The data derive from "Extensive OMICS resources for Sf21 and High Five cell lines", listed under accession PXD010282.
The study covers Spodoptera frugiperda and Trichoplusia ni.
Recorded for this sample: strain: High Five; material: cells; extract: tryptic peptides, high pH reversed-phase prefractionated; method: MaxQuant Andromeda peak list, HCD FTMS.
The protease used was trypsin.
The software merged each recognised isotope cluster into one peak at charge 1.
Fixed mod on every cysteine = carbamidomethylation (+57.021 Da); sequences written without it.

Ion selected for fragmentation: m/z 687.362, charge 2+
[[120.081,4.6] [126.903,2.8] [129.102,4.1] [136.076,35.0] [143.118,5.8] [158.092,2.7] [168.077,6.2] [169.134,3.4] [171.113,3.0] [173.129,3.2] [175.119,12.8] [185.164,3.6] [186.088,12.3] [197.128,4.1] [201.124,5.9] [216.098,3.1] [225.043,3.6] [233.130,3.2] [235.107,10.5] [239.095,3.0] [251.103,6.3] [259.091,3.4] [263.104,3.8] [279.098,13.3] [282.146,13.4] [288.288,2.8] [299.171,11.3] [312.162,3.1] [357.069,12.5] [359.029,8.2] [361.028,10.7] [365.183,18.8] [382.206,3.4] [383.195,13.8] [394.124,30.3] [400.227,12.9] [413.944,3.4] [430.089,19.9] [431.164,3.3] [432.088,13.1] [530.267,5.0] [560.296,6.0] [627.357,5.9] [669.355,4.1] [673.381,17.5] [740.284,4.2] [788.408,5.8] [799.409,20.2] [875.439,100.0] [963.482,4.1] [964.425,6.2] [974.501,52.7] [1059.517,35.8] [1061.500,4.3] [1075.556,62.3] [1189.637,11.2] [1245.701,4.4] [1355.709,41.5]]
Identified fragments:
- internal GL-CO, 143.118
- a2, 158.092
- b2-H2O, 168.077
- internal GL, 171.113
- internal TV-CO, 173.129
- y1, 175.119
- b2, 186.088
- internal TV, 201.124
- b3-NH3, 282.146
- b3, 299.171
- b4-H2O, 382.206
- b4-NH3, 383.195
- y4, 560.296
- y5, 673.381
- y6, 788.408
- y7, 875.439
- y8, 974.501
- y9, 1075.556
Best match: QGLTVSDLWQAR [99%]
Chemical formula: C60H96N18O19 | Share of listed intensity explained: 46% | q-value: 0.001 | Measured neutral mass: 1372.709 Da | Residues the ladder does not order: Q1-G2, W9-A11